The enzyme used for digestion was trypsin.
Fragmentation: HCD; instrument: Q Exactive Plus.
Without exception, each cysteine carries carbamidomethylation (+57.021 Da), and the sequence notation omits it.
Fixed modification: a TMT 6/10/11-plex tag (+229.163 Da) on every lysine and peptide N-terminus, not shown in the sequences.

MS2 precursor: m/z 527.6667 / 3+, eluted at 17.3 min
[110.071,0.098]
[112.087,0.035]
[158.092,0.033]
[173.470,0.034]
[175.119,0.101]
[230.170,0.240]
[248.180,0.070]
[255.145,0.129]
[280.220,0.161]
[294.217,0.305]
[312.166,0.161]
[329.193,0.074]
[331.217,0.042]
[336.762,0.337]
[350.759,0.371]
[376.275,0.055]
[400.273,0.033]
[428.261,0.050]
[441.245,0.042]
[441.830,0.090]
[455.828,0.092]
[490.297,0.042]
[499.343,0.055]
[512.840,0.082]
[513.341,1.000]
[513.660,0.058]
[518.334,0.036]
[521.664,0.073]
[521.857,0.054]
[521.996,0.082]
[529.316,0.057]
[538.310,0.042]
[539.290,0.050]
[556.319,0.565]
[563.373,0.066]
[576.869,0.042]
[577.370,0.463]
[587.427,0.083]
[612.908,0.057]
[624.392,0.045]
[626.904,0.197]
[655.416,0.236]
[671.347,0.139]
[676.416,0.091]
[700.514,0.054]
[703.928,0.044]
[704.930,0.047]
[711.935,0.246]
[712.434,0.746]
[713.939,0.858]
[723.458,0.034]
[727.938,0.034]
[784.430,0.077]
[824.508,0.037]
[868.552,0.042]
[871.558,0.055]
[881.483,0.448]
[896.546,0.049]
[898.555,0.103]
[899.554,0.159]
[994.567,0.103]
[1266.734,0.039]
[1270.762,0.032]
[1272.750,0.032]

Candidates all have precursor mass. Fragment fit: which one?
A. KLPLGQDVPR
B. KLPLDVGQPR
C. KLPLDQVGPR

C, which is KLPLDQVGPR. Count of matched b and y ions: 12 for A, 14 for B and 18 for C.

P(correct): 0.99
Identified fragments: 175.119 is y1 +R, 329.193 is y3 +GP, 428.261 is y4 +V, 556.319 is y5 +Q, 671.347 is y6 +D, 784.430 is y7 +L, 881.483 is y8 +P, 441.245 is y8^2, 994.567 is y9 +L, 587.427 is b1 +K, 294.217 is b1^2, 700.514 is b2 +L, 350.759 is b2^2, 455.828 is b4^2 +PL, 513.341 is b5^2 +D, 577.370 is b6^2 +Q, 626.904 is b7^2 +V, 655.416 is b8^2 +G, 158.092 is y1-17, 255.145 is y2-17, 312.166 is y3-17, 539.290 is y5-17, 521.664 is precursor-18^3, 521.996 is precursor-17^3, 112.087 is imm. R-17, 230.170 is tag ion